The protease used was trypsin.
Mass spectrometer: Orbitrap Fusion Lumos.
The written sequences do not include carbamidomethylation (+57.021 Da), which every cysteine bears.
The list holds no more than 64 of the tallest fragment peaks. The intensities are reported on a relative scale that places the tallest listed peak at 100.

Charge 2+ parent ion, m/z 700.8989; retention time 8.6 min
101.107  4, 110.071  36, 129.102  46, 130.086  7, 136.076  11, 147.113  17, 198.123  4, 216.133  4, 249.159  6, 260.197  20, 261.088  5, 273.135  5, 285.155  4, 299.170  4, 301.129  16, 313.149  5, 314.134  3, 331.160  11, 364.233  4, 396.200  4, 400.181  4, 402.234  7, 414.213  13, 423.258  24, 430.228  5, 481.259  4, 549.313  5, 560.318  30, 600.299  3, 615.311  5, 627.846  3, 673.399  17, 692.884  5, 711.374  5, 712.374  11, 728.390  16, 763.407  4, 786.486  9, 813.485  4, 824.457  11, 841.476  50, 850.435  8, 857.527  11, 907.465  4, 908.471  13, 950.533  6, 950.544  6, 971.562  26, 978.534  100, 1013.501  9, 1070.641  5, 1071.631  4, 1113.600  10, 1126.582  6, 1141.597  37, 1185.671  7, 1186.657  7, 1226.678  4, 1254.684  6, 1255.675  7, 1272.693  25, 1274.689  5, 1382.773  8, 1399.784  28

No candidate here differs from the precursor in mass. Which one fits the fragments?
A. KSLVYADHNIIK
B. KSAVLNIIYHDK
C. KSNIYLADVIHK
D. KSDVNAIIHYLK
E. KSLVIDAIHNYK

Option: D; peptide: KSDVNAIIHYLK.

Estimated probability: 0.99
Annotation:
a1: 101.107
imm. H: 110.071
y1-H2O: 129.102
y1-NH3: 130.086
imm. Y: 136.076
y1: 147.113
b2-H2O: 198.123
b2: 216.133
y2: 260.197
int(HY-CO): 273.135
int(VNA): 285.155
int(NAI): 299.170
int(HY): 301.129
b3-H2O: 313.149
b3-NH3: 314.134
b3: 331.160
int(IIH): 364.233
int(DVNA): 400.181
a4: 402.234
int(IHY): 414.213
y3: 423.258
b4: 430.228
b9-NH3 2+: 481.259
y4: 560.318
b6: 615.311
b11 2+: 627.846
y5: 673.399
b7: 728.390
y6: 786.486
a8: 813.485
b8-NH3: 824.457
b8: 841.476
y7: 857.527
a9: 950.544
y8: 971.562
b9: 978.534
y9: 1070.641
a10: 1113.600
b10: 1141.597
y10: 1185.671
b11: 1254.684
y11-NH3: 1255.675
y11: 1272.693